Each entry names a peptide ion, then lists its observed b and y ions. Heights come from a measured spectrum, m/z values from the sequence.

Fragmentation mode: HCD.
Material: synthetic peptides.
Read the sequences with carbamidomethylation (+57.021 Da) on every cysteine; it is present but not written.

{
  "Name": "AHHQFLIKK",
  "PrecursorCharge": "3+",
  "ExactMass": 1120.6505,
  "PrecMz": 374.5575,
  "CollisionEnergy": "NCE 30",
  "peakList": [[147.113, 950, "y1"], [194.650, 70, "y3²⁺"], [209.103, 1000, "b2"], [237.614, 280, "b4²⁺"], [251.192, 90, "y4²⁺"], [275.208, 880, "y2"], [311.148, 280, "b5²⁺"], [346.162, 890, "b3"], [388.292, 680, "y3"], [457.285, 460, "y7²⁺"], [474.221, 600, "b4"], [501.376, 500, "y4"], [525.814, 200, "y8²⁺"], [621.289, 510, "b5"], [648.444, 160, "y5"], [734.373, 240, "b6"]]
}

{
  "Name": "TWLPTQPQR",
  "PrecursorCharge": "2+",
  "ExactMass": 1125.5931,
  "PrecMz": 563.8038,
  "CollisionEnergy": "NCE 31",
  "peakList": [[175.119, 10, "y1"], [288.134, 600, "b2"], [363.698, 130, "y6²⁺"], [400.230, 70, "y3"], [401.218, 40, "b3"], [420.240, 60, "y7²⁺"], [528.289, 20, "y4"], [629.337, 50, "y5"], [726.389, 1000, "y6"], [727.377, 280, "b6"], [839.473, 310, "y7"]]
}

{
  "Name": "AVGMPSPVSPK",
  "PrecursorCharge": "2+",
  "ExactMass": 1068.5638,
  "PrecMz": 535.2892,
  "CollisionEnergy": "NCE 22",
  "peakList": [[171.113, 140, "b2"], [228.134, 200, "b3"], [244.166, 10, "y2"], [356.205, 80, "y7²⁺"], [359.175, 250, "b4"], [421.726, 20, "y8²⁺"], [450.236, 20, "y9²⁺"], [499.771, 20, "y10²⁺"], [527.319, 10, "y5"], [614.351, 10, "y6"], [711.404, 1000, "y7"], [842.444, 20, "y8"], [899.466, 350, "y9"], [923.466, 40, "b10"]]
}

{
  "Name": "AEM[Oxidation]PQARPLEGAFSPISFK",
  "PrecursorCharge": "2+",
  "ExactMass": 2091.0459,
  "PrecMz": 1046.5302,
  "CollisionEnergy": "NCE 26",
  "peakList": [[381.213, 1000, "y3"], [591.350, 1000, "y5"], [946.490, 1000, "y17²⁺"], [1501.710, 1000, "b14"]]
}

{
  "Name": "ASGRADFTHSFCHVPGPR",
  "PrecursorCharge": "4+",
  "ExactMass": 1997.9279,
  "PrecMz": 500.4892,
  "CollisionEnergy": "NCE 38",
  "peakList": [[159.076, 40, "b2"], [165.100, 10, "y3²⁺"], [175.119, 170, "y1"], [213.627, 100, "y4²⁺"], [222.122, 10, "b5²⁺"], [272.172, 60, "y2"], [329.193, 110, "y3"], [331.690, 10, "y6²⁺"], [403.693, 10, "b8²⁺"], [426.246, 1000, "y4"], [472.223, 110, "b9²⁺"], [481.231, 10, "y12³⁺"], [515.739, 220, "b10²⁺"], [525.314, 30, "y5"], [558.263, 150, "b6"], [589.273, 60, "b11²⁺"], [669.288, 100, "b12²⁺"], [705.331, 70, "b7"], [806.379, 80, "b8"], [822.404, 20, "y7"], [943.438, 20, "b9"], [1056.504, 10, "y9"], [1177.538, 30, "b11"], [1337.569, 20, "b12"]]
}

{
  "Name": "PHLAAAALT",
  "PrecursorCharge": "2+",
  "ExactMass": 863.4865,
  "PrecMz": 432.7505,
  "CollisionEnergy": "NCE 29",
  "peakList": [[120.066, 590, "y1"], [233.150, 170, "y2"], [235.119, 180, "b2"], [281.161, 50, "b6²⁺"], [316.679, 90, "b7²⁺"], [348.203, 50, "b3"], [375.224, 140, "y4"], [419.240, 80, "b4"], [490.277, 120, "b5"], [561.314, 370, "b6"], [632.352, 1000, "b7"], [745.436, 230, "b8"]]
}

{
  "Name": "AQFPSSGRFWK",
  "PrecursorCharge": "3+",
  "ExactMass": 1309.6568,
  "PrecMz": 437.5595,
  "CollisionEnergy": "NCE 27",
  "peakList": [[147.113, 40, "y1"], [200.103, 320, "b2"], [333.192, 10, "y2"], [347.171, 30, "b3"], [390.711, 10, "y6²⁺"], [434.227, 70, "y7²⁺"], [482.754, 1000, "y8²⁺"], [556.288, 720, "y9²⁺"], [620.317, 10, "y10²⁺"], [693.383, 20, "y5"], [780.415, 80, "y6"], [867.447, 230, "y7"], [964.500, 70, "y8"]]
}

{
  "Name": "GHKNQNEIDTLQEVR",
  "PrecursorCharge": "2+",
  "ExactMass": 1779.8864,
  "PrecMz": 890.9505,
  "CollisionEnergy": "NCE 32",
  "peakList": [[175.119, 310, "y1"], [195.088, 1000, "b2"], [274.187, 340, "y2"], [323.183, 290, "b3"], [403.230, 190, "y3"], [437.226, 180, "b4"], [531.289, 110, "y4"], [565.284, 90, "b5"], [644.373, 110, "y5"], [679.327, 60, "b6"], [745.420, 630, "y6"], [793.910, 730, "y13²⁺"], [808.370, 90, "b7"], [860.447, 440, "y7"], [862.440, 170, "y14²⁺"], [973.531, 310, "y8"], [1036.481, 110, "b9"], [1102.574, 250, "y9"], [1216.617, 500, "y10"], [1344.675, 380, "y11"], [1458.718, 990, "y12"], [1586.813, 220, "y13"]]
}

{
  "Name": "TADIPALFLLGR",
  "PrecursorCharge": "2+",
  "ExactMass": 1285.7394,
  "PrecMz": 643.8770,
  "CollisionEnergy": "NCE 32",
  "peakList": [[173.092, 100, "b2"], [232.140, 20, "y2"], [288.119, 600, "b3"], [345.224, 10, "y3"], [401.203, 30, "b4"], [443.779, 80, "y8²⁺"], [458.309, 30, "y4"], [605.377, 50, "y5"], [718.461, 50, "y6"], [789.498, 60, "y7"], [886.551, 1000, "y8"], [999.635, 30, "y9"], [1114.662, 100, "y10"]]
}